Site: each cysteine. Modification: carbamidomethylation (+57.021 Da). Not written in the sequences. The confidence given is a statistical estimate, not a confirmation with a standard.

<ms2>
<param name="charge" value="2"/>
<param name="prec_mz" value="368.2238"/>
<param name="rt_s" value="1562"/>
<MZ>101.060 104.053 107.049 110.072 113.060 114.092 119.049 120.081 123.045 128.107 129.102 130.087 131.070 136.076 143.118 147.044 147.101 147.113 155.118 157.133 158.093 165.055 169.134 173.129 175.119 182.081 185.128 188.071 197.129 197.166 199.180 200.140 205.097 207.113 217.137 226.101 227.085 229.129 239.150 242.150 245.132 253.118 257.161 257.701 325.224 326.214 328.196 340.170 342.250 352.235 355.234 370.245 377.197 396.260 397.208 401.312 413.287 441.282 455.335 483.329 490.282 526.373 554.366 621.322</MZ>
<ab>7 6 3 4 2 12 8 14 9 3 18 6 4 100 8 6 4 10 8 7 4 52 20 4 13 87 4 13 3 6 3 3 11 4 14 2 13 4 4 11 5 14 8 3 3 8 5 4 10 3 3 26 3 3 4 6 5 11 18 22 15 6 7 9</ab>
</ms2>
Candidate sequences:
1. KGALIAY - 0.90
PTMs: none
Elemental formula: C35H58N8O9
Calculated monoisotopic mass: 734.4327 Da
Bonds covered: 4 of 6
Measured neutral mass: 734.433 Da
Specificity: one end was not made by the enzyme
Order not fixed by the main ion series: K1-A3
Annotation:
- 136.076: Y immonium
- 182.081: y1+
- 239.150: b3-H2O+
- 242.150: internal GAL
- 253.118: y2+
- 257.161: b3+
- 342.250: a4+
- 352.235: b4-H2O+
- 355.234: internal GALI
- 370.245: b4+
- 455.335: a5+
- 483.329: b5+
- 526.373: a6+
- 554.366: b6+

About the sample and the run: Cleavage enzyme: trypsin. Tandem mass spectra were obtained on Q Exactive HF by means of HCD fragmentation.